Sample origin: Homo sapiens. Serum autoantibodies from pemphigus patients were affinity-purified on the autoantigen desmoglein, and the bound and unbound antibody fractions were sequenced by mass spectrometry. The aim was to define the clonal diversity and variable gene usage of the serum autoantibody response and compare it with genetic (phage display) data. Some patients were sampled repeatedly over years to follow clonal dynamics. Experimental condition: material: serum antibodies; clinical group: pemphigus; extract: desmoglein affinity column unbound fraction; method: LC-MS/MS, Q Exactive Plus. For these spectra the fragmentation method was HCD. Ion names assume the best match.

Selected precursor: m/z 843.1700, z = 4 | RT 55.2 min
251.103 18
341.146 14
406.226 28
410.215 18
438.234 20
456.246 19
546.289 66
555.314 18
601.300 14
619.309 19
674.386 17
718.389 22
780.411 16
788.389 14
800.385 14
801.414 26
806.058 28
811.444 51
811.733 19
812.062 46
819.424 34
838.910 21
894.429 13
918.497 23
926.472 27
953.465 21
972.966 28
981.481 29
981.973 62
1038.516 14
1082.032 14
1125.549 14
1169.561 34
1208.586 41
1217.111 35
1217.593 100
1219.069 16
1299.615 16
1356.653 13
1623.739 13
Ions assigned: b2 251.103, y7(2+) 406.226, y5 546.289, b6-H2O 619.309, y6 674.386, y13(2+) 788.389, y7 811.444, y22(3+) 812.062, b8-H2O 819.424, y14(2+) 838.910, y15-NH3(2+) 894.429, b9-H2O 918.497, y8 926.472, y16(2+) 953.465, y17-H2O(2+) 972.966, y17(2+) 981.973, y18(2+) 1038.516, y19(2+) 1082.032, y20(2+) 1125.549, y22-H2O(2+) 1208.586, y22(2+) 1217.593, y11 1299.615
Candidate sequences:
- YSLSSVVTVPSSSLGTQTYIC(cam)NVN(deam)HKPSNTK (strong, 90%)
Formula: C145H233N39O51S; Calculated monoisotopic mass: 3368.6558 Da; Observed mass: 3368.651 Da; Residues whose order the peaks leave open: Y1-S2, L3-V9, P10-S11, T16-Q17, Y19-I20, C21-V23, P27-K31